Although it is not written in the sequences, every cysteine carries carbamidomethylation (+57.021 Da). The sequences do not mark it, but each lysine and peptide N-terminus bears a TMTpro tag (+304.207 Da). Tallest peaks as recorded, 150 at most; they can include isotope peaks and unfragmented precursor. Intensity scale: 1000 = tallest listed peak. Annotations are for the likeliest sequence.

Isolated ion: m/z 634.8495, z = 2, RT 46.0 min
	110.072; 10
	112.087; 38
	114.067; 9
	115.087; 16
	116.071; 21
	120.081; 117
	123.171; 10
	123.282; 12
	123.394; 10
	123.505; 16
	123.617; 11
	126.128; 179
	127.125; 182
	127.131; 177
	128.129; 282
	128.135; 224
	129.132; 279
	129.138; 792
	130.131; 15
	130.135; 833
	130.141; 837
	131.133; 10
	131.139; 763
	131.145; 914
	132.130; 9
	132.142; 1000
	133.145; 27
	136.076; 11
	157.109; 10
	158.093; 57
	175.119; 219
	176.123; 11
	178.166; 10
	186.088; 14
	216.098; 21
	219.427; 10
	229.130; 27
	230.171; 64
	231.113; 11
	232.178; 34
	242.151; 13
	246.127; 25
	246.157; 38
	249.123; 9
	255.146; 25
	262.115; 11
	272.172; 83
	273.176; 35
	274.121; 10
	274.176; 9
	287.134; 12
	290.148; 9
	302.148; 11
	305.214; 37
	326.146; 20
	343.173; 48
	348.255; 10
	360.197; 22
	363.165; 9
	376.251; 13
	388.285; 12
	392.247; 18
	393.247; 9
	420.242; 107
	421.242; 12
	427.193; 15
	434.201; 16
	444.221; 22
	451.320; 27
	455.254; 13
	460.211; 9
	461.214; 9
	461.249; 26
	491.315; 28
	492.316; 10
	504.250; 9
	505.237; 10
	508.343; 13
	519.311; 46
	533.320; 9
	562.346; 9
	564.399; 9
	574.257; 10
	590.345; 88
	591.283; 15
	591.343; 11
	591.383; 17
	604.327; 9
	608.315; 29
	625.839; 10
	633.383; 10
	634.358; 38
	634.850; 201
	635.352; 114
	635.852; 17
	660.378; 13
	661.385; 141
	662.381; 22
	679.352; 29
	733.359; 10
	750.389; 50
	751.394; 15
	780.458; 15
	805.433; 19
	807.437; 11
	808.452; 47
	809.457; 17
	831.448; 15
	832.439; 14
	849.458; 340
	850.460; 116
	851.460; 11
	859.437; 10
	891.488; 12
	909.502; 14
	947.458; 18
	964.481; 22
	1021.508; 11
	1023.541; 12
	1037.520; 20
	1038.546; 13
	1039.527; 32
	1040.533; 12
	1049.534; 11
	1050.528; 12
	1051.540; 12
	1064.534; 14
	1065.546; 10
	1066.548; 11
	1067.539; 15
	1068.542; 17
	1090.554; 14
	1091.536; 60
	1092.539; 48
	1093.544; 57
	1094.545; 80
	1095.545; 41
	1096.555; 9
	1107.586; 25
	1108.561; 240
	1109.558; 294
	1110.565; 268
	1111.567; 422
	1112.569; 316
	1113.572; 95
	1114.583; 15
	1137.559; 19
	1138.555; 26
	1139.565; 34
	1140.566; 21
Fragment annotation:
- 175.119: y1 +R
- 246.157: y2 +A
- 360.197: y3 +N
- 461.249: y4 +T
- 608.315: y5 +F
- 679.352: y6 +A
- 750.389: y7 +A
- 849.458: y8 +V
- 420.242: b1 +D
- 519.311: b2 +V
- 590.345: b3 +A
- 661.385: b4 +A
- 808.452: b5 +F
- 909.502: b6 +T
- 1023.541: b7 +N
- 157.109: y1-H2O
- 158.093: y1-NH3
- 229.130: y2-NH3
- 343.173: y3-NH3
- 444.221: y4-NH3
- 591.283: y5-NH3
- 733.359: y7-NH3
- 831.448: y8-H2O
- 832.439: y8-NH3
- 891.488: b6-H2O
- 392.247: a1
- 491.315: a2
- 562.346: a3
- 780.458: a5
- 625.839: precursor-H2O^2+
- 634.850: precursor^2+
- 186.088: internal-NA
- 216.098: internal-TN
- 231.113: internal-FT-H2O
- 242.151: internal-VAA
- 249.123: internal-FT
- 287.134: internal-TNA
- 290.148: internal-AAF
- 363.165: internal-FTN
- 434.201: internal-AFTN
- 112.087: imm. R-NH3
- 120.081: imm. F
- 305.214: intact tag
- 126.128: tag reporter
- 127.125: tag reporter
- 127.131: tag reporter
- 128.129: tag reporter
- 128.135: tag reporter
- 129.132: tag reporter
- 129.138: tag reporter
- 130.131: tag reporter
- 130.135: tag reporter
- 130.141: tag reporter
- 131.133: tag reporter
- 131.139: tag reporter
- 131.145: tag reporter
- 132.142: tag reporter
- 133.145: tag reporter
- 176.123: y1 isotope
- 393.247: a1 isotope
- 421.242: b1 isotope
- 492.316: a2 isotope
- 591.343: b3 isotope
- 635.352: precursor^2+ isotope
- 635.852: precursor^2+ 2nd isotope
- 751.394: y7 isotope
- 809.457: b5 isotope
- 850.460: y8 isotope
- 851.460: y8 2nd isotope
Interpretation: DVAAFTNAR, 99%
Modified residues: only the fixed ones | Elemental formula: C49[13C]7H90N14[15N]2O17 | Error: -0.1 ppm | Matched intensity: 74% | Bonds covered: 8 of 8

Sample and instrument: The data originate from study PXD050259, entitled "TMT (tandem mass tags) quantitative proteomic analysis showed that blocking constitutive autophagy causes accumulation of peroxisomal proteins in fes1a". organism=Arabidopsis thaliana. Sample details: material: seedlings; medium: MS solid medium. enzyme=trypsin. Note that the data were acquired on Q Exactive HF with HCD fragmentation.